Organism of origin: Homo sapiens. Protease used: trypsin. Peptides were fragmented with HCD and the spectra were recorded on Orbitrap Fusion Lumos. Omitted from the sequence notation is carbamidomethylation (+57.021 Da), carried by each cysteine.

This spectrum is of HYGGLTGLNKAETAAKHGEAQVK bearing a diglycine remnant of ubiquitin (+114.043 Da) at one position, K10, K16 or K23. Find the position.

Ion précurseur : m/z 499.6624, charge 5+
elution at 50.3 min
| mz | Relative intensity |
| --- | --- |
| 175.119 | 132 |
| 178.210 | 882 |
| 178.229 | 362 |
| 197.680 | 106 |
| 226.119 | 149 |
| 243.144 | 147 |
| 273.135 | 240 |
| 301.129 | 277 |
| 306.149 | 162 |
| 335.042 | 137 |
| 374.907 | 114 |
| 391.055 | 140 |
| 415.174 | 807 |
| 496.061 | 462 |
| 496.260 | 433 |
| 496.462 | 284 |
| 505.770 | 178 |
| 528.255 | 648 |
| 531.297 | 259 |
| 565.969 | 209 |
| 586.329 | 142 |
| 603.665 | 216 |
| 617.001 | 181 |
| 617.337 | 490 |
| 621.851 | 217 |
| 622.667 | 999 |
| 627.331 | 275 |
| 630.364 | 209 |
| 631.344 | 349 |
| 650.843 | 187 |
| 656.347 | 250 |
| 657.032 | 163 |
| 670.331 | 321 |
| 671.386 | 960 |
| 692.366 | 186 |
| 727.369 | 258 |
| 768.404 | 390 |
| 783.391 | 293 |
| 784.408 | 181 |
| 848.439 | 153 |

ion(s): y_8++ at 505.770, y_11++ at 627.331 and y_13++ at 727.369 | fits: K16 | does not fit: K10. Checked against y_6+ at 631.344, y_7+ at 768.404 and b_22+++ at 783.391: K16 fits, no fit for K23. Position of the modification: K16. Written out: HYGGLTGLNKAETAAK(gg)HGEAQVK.

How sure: 98%
What each peak is: 243.14 = NK internal, 273.14 = a_2+, 301.13 = b_2+, 306.15 = b_6-H2O++, 415.17 = b_4+, 496.06 = parent-H2O^5, 496.26 = parent-NH3^5, 496.46 = parent-NH3^5 13C, 505.77 = y_8++, 528.26 = b_5+, 565.97 = y_15+++, 603.67 = y_16+++, 622.67 = y_17+++, 627.33 = y_11++, 631.34 = y_6+, 656.35 = y_18+++, 727.37 = y_13++, 768.40 = y_7+, 783.39 = b_22+++, 848.44 = y_15++